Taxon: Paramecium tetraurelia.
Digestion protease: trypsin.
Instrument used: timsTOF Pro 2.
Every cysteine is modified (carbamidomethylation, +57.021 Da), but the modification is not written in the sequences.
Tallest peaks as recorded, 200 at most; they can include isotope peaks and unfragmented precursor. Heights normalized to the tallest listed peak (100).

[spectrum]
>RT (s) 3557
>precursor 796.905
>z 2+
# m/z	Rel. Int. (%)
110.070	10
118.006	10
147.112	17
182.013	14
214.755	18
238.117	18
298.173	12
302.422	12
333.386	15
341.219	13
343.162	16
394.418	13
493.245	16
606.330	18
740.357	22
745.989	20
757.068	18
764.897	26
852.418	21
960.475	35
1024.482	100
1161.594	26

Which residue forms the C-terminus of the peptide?
It is lysine (K).

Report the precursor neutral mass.
Take the m/z, subtract 1.00728, multiply what remains by 2, and you get 1591.795 Da.

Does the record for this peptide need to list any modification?
Yes: oxidation on M9.

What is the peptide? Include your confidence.
LPSASIGDM[Oxidation]VLCSVK (confident, 99%)

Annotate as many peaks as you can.
147.112 -> y1, 493.245 -> y4, 606.330 -> y5, 852.418 -> y7, 1024.482 -> y9, 740.357 -> y14 2+, 298.173 -> b3, 960.475 -> y9-CH4SO, 764.897 -> parent-CH4SO 2+, 343.162 -> int(PSAS)

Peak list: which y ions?
y1, y4, y5, y7, y9 and y14.